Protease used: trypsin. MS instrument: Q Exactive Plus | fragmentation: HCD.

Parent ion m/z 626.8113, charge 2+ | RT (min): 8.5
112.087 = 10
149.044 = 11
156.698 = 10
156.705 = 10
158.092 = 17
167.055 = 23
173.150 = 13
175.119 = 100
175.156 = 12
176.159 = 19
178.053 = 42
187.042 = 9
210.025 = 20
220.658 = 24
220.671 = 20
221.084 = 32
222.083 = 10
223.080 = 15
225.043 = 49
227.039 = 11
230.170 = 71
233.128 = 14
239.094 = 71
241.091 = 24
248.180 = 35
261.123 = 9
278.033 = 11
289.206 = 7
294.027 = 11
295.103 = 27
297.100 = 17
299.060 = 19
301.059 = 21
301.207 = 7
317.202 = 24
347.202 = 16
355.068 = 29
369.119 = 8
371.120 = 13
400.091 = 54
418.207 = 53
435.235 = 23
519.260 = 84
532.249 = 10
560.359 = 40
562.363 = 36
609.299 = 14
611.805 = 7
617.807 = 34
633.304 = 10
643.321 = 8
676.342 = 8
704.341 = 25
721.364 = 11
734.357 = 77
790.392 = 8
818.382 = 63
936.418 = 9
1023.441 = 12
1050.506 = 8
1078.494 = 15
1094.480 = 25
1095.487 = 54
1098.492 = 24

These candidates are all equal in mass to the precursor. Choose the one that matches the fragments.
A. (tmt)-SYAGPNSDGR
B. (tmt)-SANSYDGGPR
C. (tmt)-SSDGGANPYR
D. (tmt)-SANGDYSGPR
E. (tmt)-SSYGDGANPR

C

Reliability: high
Peak labels: [(175.119, "y1"), (519.260, "b3"), (734.357, "y7"), (230.170, "intact tag"), (818.382, "b7"), (418.207, "y3-NH3"), (617.807, "prec-H2O++"), (704.341, "b6"), (317.202, "b1"), (435.235, "y3"), (158.092, "y1-NH3"), (1078.494, "b9"), (112.087, "imm. R-NH3"), (633.304, "b5"), (532.249, "y4-NH3"), (936.418, "y9"), (1050.506, "a9"), (790.392, "a7"), (676.342, "a6"), (289.206, "a1")]